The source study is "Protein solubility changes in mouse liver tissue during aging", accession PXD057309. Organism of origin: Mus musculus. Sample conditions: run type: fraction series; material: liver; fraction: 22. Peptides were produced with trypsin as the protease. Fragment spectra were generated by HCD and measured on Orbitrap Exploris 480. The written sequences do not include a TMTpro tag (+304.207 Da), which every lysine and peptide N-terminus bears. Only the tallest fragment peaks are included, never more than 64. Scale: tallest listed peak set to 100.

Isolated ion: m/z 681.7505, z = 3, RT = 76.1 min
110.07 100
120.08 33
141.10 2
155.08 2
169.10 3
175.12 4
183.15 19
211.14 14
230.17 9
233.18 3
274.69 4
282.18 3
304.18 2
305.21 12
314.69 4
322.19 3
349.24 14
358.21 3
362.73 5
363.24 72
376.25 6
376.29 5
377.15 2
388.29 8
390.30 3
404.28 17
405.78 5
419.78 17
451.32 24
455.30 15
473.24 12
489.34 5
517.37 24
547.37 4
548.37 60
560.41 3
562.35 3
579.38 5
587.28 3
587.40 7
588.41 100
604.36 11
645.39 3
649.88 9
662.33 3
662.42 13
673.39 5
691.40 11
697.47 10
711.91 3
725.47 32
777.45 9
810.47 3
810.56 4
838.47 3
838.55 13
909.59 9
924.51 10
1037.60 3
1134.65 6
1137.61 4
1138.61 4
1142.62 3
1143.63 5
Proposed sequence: VLAHLAPLFDNPK
Certainty: firm
Elemental formula: C84[13C]14H157N19[15N]4O23
Monoisotopic mass: 2042.2174 Da
Intensity explained: 82%
Bond coverage: 12 of 12
Observed mass: 2042.230 Da
Assignments: 110.07 = immonium H, 120.08 = immonium F, 141.10 = int AP-CO, 169.10 = int AP, 183.15 = int PL-CO, 211.14 = int PL, 274.69 = y2²⁺, 282.18 = int LAP, 305.21 = tag ion, 322.19 = int LAH, 358.21 = int PLF, 363.24 = b4²⁺, 376.29 = a1, 377.15 = int FDN, 404.28 = b1, 419.78 = b5²⁺, 451.32 = y1, 455.30 = b6²⁺, 473.24 = int PLFD, 517.37 = b2, 548.37 = y2, 560.41 = a3, 587.28 = int PLFDN, 588.41 = b3, 645.39 = y3-NH3, 662.42 = y3, 697.47 = a4, 725.47 = b4, 777.45 = y4, 810.56 = a5, 838.55 = b5, 909.59 = b6, 924.51 = y5, 1037.60 = y6, 1134.65 = y7